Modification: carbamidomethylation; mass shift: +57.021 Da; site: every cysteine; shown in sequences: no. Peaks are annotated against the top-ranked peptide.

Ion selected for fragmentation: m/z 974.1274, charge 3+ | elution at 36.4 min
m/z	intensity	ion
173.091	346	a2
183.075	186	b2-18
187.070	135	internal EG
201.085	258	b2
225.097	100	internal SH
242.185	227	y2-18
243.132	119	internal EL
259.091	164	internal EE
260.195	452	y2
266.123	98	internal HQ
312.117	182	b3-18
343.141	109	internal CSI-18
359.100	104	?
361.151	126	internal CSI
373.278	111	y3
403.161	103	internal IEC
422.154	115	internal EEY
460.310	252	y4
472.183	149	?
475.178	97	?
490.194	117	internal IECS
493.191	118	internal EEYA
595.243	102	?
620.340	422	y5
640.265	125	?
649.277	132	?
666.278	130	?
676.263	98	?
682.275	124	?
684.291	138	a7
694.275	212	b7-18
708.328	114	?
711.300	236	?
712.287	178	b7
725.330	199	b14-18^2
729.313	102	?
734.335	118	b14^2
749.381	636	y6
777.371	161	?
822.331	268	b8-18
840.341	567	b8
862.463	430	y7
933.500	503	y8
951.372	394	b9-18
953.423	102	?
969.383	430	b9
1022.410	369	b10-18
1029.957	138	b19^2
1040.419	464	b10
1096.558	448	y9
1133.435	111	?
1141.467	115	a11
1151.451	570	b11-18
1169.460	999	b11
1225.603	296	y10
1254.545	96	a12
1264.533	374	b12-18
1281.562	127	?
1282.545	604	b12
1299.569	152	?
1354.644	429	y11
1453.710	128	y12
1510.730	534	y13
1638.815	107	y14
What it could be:
  EAEGTSHQEAELKGVEEYAIECSILK	99%
Modified residues: only the fixed ones | Formula: C124H198N32O47S | Monoisotopic mass: 2919.3808 Da | Precursor mass error: -7.0 ppm | Matched intensity: 86% | Bonds covered: 19 of 25 | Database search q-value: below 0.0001 | Protein match: Acyl-CoA dehydrogenase domain protein (Fjoh_4756, A5FAM0) | Species: Flavobacterium johnsoniae

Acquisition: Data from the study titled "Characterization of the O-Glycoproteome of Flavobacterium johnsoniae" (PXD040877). Organism: Flavobacterium johnsoniae UW101. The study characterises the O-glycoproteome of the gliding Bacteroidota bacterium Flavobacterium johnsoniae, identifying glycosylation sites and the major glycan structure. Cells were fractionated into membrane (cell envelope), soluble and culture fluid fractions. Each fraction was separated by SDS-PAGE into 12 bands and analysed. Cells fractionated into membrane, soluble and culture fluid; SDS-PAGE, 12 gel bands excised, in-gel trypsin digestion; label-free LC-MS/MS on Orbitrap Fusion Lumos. Sample details: strain: UW101; material: soluble fraction; extract: SDS-PAGE gel bands, trypsin digest. The protein sample was treated with trypsin for digestion. Spectra from Orbitrap Fusion Lumos.